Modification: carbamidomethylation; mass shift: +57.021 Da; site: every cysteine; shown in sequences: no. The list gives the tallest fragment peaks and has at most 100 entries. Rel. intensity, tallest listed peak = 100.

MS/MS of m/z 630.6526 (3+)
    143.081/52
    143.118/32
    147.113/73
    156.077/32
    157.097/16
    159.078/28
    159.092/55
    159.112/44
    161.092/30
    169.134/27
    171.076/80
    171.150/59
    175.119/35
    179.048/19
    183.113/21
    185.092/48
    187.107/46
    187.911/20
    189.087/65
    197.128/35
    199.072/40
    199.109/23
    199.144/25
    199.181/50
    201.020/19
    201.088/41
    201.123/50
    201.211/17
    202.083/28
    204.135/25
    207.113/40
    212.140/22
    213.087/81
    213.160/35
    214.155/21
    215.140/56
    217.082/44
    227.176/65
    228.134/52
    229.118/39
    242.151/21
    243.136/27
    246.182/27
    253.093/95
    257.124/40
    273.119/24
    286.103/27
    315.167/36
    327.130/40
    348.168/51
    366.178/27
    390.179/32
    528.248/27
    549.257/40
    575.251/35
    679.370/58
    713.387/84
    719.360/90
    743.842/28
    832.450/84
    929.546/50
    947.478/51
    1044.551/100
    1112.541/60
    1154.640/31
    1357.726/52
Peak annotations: 147.11 y1+ +K, 246.18 y2+ +V, 159.11 y3++ +A, 929.55 y8+, 1357.73 y12+, 679.37 y12++, 189.09 b2+ +ST, 713.39 y6-H2O+, 171.08 b2-H2O+, 286.10 b3-H2O+, 161.09 a2+
Peptide matches:
* STDTQAEIDVVREEAVK	0.85
Chemical formula: C78H132N22O32
Monoisotopic mass: 1888.9378 Da
Mass error: -1.0 ppm
Matched intensity: 21%
Species: Madurella mycetomatis
Cleavage: one end was not made by the enzyme

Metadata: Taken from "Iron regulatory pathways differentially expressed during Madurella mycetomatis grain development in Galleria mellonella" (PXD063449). Material from Madurella mycetomatis was analysed. The sample: strain: MM55; material: mycelia; treatment: iron limitation; time: 7 days; medium: iron-deplete yeast nitrogen base with glucose and glutamine, pH 6.5; extract: SDS lysate, FASP tryptic digest. The protease here was trypsin. Fragmentation was carried out by HCD, with Q Exactive as the instrument.